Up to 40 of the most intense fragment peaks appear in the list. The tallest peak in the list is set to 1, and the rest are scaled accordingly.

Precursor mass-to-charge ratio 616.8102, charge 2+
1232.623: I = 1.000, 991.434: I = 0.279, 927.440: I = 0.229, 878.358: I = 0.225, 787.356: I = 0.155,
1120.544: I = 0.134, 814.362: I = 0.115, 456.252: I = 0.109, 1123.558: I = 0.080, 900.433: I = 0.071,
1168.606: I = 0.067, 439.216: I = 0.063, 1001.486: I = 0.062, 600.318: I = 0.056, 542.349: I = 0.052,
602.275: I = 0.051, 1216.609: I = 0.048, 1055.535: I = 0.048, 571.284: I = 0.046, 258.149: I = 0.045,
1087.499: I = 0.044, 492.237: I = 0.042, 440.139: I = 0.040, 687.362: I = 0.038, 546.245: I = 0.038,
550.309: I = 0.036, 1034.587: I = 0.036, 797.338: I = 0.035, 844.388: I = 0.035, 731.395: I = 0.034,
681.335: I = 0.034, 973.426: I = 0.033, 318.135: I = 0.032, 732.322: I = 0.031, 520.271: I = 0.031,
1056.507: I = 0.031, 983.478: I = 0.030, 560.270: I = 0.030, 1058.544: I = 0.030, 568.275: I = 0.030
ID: LKIM(ox)EYYEK (99%)
Chemical formula: C57H89N11O17S
Cleavages seen: 5 of 8
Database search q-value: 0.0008
Peak labels:
1232.623: I = 1.000 <precursor>, 991.434: I = 0.279 <y7>, 927.440: I = 0.229 <y7-CH4SO>, 878.358: I = 0.225 <y6>, 787.356: I = 0.155 <?>,
1120.544: I = 0.134 <?>, 814.362: I = 0.115 <y6-CH4SO>, 456.252: I = 0.109 <?>, 1123.558: I = 0.080 <?>, 900.433: I = 0.071 <?>,
1168.606: I = 0.067 <?>, 439.216: I = 0.063 <y3>, 1001.486: I = 0.062 <?>, 600.318: I = 0.056 <?>, 542.349: I = 0.052 <?>,
602.275: I = 0.051 <y4>, 1216.609: I = 0.048 <?>, 1055.535: I = 0.048 <y8-CH4SO>, 571.284: I = 0.046 <?>, 258.149: I = 0.045 <y2-H2O>,
1087.499: I = 0.044 <?>, 492.237: I = 0.042 <?>, 440.139: I = 0.040 <?>, 687.362: I = 0.038 <?>, 546.245: I = 0.038 <?>,
550.309: I = 0.036 <?>, 1034.587: I = 0.036 <?>, 797.338: I = 0.035 <?>, 844.388: I = 0.035 <?>, 731.395: I = 0.034 <?>,
681.335: I = 0.034 <?>, 973.426: I = 0.033 <y7-H2O>, 318.135: I = 0.032 <?>, 732.322: I = 0.031 <?>, 520.271: I = 0.031 <?>,
1056.507: I = 0.031 <?>, 983.478: I = 0.030 <?>, 560.270: I = 0.030 <y8(2+)>, 1058.544: I = 0.030 <?>, 568.275: I = 0.030 <?>

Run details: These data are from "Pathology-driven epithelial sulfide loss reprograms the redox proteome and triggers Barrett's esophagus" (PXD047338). In terms of species, the sample is from Homo sapiens. Sample details: material: esophageal biopsy. Proteolytic enzyme: trypsin. Mass spectrometer used: timsTOF Pro 2.